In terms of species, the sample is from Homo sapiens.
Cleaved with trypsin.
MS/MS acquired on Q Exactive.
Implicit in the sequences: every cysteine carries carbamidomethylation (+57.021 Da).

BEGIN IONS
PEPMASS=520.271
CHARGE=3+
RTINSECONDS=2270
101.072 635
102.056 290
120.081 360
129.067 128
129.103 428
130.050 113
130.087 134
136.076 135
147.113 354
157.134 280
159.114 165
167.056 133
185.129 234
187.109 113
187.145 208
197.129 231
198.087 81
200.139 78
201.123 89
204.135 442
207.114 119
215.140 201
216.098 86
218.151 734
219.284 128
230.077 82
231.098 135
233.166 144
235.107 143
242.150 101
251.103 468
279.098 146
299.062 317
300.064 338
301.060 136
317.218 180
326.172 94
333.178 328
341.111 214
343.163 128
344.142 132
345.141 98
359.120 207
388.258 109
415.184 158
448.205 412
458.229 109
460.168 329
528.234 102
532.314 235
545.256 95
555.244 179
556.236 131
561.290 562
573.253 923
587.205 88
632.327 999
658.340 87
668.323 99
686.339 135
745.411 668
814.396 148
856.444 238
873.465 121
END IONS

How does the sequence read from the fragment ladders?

The precursor sits at m/z 520.271 with charge 3+, so the neutral mass is 1557.791 Da.

Start at 19.018 (water plus a proton) and follow the y series from the C-terminus:
y1 147.113: +128.095 = K
y2 218.151: +71.038 = A
y3 333.178: +115.027 = D
y4 448.205: +115.027 = D
y5 561.290: +113.085 = L/I
y6 632.327: +71.037 = A
y7 745.411: +113.084 = L/I
y8 873.465: +128.054 = Q
Whole peptide (MH+) minus the last y ion: 685.33 = unidentified residues

The b-ion series, read from the N-terminus, with a start of 1.007 (one proton):
b2 215.140: +214.133 = perhaps L/I + T (order unknown)
b4 458.229: +243.089 = perhaps D + Q, or E + N, or G + W (order unknown)
b5 573.253: +115.024 = D
b6 686.339: +113.086 = L/I
b7 814.396: +128.057 = Q

Reading, N- to C-terminus: <214.133><243.089>DLQLALDDAK (unresolved stretches are given as masses). Leu and Ile weigh the same, so both are written L.

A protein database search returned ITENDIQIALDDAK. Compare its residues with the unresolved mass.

IT weighs 214.132, for the gap of 214.133.
EN weighs 243.086, for the gap of 243.089.
The peptide's calculated mass is 1557.789 Da.

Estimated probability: 99%
Peak labels:
  632.33 y6
  573.25 b5
  218.15 y2
  745.41 y7
  101.07 imm Q
  561.29 y5
  129.10 y1-18
  448.21 y4
  147.11 y1
  460.17 TEND internal
  333.18 y3
  102.06 imm E
  157.13 IA-28 internal
  856.44 y8-17
  185.13 IA internal
  197.13 b2-18
  341.11 END-18 internal
  187.15 a2
  359.12 END internal
  215.14 b2
  555.24 b5-18
  415.18 ALDD internal
  814.40 b7
  231.10 TE internal
  686.34 b6
  130.09 y1-17
  343.16 NDI internal
  873.47 y8
  458.23 b4
  242.15 IQ internal
  668.32 b6-18
  345.14 TEN internal
  545.26 a5
  326.17 b3-18
  201.12 y2-17
  658.34 a6
  230.08 ND internal
  200.14 y2-18